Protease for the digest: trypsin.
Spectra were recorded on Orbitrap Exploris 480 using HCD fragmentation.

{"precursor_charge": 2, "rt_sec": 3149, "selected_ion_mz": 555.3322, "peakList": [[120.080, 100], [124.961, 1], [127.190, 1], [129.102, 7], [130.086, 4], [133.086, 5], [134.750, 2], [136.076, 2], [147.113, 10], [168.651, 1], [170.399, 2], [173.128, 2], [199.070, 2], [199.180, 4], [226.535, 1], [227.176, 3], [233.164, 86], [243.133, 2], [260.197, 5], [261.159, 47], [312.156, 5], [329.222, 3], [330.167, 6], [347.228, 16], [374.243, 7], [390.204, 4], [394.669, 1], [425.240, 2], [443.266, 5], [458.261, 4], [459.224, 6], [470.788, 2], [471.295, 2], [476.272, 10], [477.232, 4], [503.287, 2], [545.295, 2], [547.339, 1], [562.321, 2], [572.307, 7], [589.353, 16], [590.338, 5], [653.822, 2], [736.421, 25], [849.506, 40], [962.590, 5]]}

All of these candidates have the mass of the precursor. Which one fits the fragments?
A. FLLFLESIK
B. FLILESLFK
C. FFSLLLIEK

Final answer: A, FLLFLESIK. The b and y ions that match come to 10 for A, 6 for B and 2 for C.

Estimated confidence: secure
Peak annotations: {"120.080": "imm(F)", "129.102": "y1-H2O", "130.086": "y1-NH3", "147.113": "y1", "199.180": "int(LL-CO)", "227.176": "int(LL)", "233.164": "a2", "243.133": "int(LE)", "260.197": "y2", "261.159": "b2", "312.156": "int(LES-H2O)", "330.167": "int(LES)", "347.228": "y3", "374.243": "b3", "390.204": "int(FLE)", "458.261": "y4-H2O", "476.272": "y4", "477.232": "int(FLES)", "503.287": "int(LFLE)", "589.353": "y5", "736.421": "y6", "849.506": "y7", "962.590": "y8"}